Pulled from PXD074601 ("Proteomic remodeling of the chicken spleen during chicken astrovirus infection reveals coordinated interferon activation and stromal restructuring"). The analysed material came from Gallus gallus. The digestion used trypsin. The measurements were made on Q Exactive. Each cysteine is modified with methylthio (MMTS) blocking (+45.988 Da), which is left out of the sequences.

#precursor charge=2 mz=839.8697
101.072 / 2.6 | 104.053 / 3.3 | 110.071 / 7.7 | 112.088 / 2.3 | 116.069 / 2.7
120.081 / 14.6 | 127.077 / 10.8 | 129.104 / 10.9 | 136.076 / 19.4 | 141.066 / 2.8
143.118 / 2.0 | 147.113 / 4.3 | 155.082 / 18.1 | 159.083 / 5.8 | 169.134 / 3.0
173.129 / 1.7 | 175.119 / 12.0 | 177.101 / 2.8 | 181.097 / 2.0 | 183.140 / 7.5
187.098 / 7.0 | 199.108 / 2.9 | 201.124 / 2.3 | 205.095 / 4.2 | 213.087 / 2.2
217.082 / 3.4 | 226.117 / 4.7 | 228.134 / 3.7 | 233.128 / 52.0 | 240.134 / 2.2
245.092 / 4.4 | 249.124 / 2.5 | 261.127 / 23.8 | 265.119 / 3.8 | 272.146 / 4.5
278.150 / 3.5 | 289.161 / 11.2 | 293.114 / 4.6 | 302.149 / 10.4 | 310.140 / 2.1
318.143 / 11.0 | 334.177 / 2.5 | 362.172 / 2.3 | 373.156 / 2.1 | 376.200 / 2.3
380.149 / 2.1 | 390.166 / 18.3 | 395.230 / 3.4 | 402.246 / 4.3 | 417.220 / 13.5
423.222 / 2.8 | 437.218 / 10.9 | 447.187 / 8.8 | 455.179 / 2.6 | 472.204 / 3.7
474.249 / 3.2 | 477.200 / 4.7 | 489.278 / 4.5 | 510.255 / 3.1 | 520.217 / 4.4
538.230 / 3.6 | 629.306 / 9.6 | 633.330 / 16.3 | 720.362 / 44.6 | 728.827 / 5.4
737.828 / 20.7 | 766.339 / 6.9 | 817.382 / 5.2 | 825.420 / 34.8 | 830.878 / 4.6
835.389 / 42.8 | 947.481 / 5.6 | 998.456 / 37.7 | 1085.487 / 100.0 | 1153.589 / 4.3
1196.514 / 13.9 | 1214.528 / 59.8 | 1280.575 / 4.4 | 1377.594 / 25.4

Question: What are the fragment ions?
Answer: y11 at 1085.487, y12 at 1214.528, y8 at 720.362, y9 at 835.389, y10 at 998.456, y13 at 1377.594, y14^2 at 737.828, Imm-Y at 136.076, int. PYE at 390.166, int. GP at 155.082, y7 at 633.330, Imm-F at 120.081, y12-H2O at 1196.514, y1 at 175.119, y3 at 289.161, int. GPY at 318.143, b3 at 302.149, int. GPYE at 447.187, y15^2 at 766.339, y14-H2O^2 at 728.827, y9-H2O at 817.382, int. PYES at 477.200, int. YE at 293.114, y5 at 489.278, y4 at 402.246, b2 at 205.095, int. YE-CO at 265.119, int. LGG at 228.134, int. ES at 217.082, a2 at 177.101, Imm-R-NH3 at 112.088, int. SL at 201.124, int. SL-CO at 173.129

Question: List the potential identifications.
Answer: FGPYESYDSGSSLGGR
ID confidence: 99%

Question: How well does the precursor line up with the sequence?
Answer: Calculated m/z 839.8708 implies an error of -1.3 ppm.

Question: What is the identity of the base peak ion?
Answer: m/z 1085.487 is identified as y11, representing the last 11 residues (SYDSGSSLGGR), charge 1+.